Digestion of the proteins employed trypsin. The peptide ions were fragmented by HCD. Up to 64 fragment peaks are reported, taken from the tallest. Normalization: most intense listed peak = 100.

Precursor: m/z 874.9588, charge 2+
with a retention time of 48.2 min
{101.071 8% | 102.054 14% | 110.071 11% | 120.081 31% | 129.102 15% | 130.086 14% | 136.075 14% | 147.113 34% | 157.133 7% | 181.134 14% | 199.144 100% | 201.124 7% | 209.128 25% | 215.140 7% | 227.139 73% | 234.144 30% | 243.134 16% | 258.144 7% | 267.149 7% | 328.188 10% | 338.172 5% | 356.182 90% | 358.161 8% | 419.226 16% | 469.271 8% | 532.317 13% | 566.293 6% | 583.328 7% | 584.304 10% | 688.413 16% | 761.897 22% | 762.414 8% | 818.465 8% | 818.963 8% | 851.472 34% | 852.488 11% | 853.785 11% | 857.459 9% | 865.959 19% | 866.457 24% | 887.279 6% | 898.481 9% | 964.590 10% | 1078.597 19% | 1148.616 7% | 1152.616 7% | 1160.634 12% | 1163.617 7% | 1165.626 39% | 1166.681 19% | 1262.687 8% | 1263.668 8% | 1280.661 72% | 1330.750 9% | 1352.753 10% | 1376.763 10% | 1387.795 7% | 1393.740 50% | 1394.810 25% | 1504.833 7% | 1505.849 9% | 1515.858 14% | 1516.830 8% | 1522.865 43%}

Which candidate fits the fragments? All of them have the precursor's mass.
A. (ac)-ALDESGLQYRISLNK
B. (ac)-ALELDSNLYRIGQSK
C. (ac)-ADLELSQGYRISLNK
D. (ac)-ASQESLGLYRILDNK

B, that is, (ac)-ALELDSNLYRIGQSK.

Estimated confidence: confident, 99%
Fragment matches:
| m/z | ion |
|---|---|
| 147.113 | y1 |
| 234.144 | y2 |
| 419.226 | y4 |
| 532.317 | y5 |
| 688.413 | y6 |
| 851.472 | y7 |
| 1078.597 | y9 |
| 1165.626 | y10 |
| 583.328 | y10++ |
| 1280.661 | y11 |
| 1393.740 | y12 |
| 761.897 | y13++ |
| 227.139 | b2 |
| 356.182 | b3 |
| 469.271 | b4 |
| 584.304 | b5 |
| 129.102 | y1-H2O |
| 130.086 | y1-NH3 |
| 1148.616 | y10-NH3 |
| 209.128 | b2-H2O |
| 338.172 | b3-H2O |
| 199.144 | a2 |
| 328.188 | a3 |
| 865.959 | precursor-H2O++ |
| 866.457 | precursor-NH3++ |
| 215.140 | internal-LE-CO |
| 243.134 | internal-LE |
| 358.161 | internal-ELD |
| 101.071 | immonium Q |
| 102.054 | immonium E |
| 136.075 | immonium Y |